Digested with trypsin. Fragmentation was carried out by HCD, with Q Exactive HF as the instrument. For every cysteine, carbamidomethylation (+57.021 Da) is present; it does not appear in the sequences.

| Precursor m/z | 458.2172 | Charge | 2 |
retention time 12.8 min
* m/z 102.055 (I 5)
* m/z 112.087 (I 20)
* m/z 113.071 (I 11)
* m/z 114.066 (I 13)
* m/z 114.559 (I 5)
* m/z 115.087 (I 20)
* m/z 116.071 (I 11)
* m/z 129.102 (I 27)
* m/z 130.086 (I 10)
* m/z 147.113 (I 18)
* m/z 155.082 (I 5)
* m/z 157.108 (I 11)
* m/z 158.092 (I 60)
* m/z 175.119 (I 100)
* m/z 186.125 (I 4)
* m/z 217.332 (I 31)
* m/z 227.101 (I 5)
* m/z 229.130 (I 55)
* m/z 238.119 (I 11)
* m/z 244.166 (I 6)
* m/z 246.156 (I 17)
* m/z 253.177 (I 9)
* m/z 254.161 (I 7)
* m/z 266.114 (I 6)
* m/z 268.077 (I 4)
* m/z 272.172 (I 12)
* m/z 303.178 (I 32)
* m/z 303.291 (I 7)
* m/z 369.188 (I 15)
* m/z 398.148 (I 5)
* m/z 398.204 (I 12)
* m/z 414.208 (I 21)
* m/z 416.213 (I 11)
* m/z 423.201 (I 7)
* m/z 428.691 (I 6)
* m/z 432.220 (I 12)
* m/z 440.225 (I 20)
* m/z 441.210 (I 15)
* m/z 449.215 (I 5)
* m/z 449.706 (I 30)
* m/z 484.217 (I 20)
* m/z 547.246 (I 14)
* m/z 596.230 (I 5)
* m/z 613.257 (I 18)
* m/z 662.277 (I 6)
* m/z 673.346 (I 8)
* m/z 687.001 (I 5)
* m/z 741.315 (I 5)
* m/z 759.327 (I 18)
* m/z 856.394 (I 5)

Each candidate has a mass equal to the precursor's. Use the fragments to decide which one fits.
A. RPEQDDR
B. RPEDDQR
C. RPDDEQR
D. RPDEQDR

Best fit: C

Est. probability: 0.99
Marked peaks: 175.12: y1; 158.09: y1-NH3; 303.18: y2; 449.71: precursor-NH3++; 414.21: y3-H2O; 112.09: imm(R-NH3); 484.22: b4; 613.26: b5; 759.33: y6; 369.19: b3; 547.25: y4; 432.22: y3; 157.11: y1-H2O; 254.16: b2; 662.28: y5; 449.22: precursor-H2O++; 741.32: b6; 102.06: imm(E); 596.23: b5-NH3